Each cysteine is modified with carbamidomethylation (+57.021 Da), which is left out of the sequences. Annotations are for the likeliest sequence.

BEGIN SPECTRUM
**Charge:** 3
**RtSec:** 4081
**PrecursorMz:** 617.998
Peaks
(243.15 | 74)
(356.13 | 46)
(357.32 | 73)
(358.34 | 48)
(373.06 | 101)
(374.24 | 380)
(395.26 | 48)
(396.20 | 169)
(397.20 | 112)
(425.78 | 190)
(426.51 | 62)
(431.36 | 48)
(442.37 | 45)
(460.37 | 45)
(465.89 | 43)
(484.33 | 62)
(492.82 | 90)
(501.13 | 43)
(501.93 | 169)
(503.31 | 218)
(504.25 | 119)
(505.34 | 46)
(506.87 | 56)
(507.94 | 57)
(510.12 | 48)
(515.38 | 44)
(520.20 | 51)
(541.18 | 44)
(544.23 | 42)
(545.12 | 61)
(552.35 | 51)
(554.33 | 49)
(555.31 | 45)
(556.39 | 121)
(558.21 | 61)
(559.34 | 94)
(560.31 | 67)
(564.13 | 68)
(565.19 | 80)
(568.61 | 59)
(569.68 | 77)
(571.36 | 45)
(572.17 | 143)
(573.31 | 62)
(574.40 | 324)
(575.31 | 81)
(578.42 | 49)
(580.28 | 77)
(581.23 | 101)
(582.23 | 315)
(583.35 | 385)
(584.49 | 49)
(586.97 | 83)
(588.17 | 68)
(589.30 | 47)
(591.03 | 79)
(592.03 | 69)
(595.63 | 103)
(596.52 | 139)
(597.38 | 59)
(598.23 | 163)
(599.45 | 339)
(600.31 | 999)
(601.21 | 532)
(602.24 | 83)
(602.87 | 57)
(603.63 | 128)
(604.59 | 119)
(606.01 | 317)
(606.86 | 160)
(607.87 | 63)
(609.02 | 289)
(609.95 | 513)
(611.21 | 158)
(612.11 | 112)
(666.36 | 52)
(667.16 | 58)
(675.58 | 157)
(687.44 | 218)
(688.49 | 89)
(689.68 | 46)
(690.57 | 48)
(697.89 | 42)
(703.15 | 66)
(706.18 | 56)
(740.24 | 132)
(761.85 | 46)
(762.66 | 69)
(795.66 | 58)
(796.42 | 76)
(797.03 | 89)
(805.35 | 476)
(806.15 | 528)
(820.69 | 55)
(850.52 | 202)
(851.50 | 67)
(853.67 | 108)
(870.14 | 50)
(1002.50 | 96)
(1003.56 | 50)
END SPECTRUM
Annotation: 374.24 y3, 425.78 y7++, 492.82 b9-H2O++, 501.93 b9++, 503.31 y4, 571.36 b5, 574.40 b10-H2O++ or y15-H2O+++, 583.35 b10++, 609.95 b11-H2O++, 675.58 b12++, 687.44 y6, 688.49 y6 13C, 740.24 b13++, 805.35 y14++, 850.52 y7, 851.50 y7 13C, 853.67 b15++, 1002.50 b9, 1003.56 b9 13C
Top candidate: LESIKNSTEYAIENLK (prob. 90%)
Modifications: none
Bonds covered: 7 of 15
Precursor neutral mass: 1850.972 Da

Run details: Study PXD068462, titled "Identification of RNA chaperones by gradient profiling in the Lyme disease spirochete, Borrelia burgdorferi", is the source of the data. Sample: Borreliella burgdorferi. Gradient profiling of Borrelia burgdorferi lysate on a glycerol gradient to find RNA-binding proteins that co-sediment with small RNAs and nascent mRNAs. Proteins in each gradient fraction of one lysate were identified by label-free LC-MS/MS; candidate proteins were then tested for RNA chaperone activity in vitro. The sample: run type: fraction series; strain: B31-5A4; material: cell lysate; medium: BSK-II medium; extract: glycerol gradient 10-40% fraction; fraction: fraction 4. Digestion enzyme: trypsin. How were the spectra acquired? On LTQ Orbitrap Velos, using CID. Fragment masses are of low resolution, good to about 0.5 m/z.